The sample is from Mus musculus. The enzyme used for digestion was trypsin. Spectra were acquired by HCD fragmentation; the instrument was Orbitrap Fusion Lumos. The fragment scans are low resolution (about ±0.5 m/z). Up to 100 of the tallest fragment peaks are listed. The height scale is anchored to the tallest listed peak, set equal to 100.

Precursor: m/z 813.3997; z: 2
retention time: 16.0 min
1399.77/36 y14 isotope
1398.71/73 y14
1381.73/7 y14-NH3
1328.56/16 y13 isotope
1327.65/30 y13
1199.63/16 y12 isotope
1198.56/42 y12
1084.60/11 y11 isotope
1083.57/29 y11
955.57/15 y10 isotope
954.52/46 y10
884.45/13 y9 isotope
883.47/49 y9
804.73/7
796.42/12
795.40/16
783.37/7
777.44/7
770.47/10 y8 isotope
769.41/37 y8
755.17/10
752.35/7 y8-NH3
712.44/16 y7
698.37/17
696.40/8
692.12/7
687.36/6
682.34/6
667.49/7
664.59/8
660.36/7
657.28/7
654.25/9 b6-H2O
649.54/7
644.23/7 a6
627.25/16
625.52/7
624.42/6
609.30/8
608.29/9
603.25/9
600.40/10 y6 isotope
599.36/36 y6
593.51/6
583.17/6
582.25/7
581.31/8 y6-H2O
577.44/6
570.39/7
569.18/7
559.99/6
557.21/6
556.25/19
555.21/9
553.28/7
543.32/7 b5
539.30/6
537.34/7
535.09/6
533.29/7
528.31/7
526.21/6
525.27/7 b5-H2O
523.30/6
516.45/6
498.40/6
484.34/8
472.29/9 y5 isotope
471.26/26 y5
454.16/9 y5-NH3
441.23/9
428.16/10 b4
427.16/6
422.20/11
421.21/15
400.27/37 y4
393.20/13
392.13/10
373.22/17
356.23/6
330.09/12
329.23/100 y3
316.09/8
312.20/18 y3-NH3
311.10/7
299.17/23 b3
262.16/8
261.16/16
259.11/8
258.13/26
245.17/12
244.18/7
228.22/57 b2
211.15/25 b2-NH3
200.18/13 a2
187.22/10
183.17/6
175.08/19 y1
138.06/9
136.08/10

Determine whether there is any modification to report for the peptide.
No, nothing to report.

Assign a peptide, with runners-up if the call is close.
1) VQAEDEANGLQAAPGR | 99%

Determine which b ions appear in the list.
b2, b3, b4 and b5.

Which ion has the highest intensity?
mz=329.23; ion=y3; description=the last 3 residues (PGR), charge 1+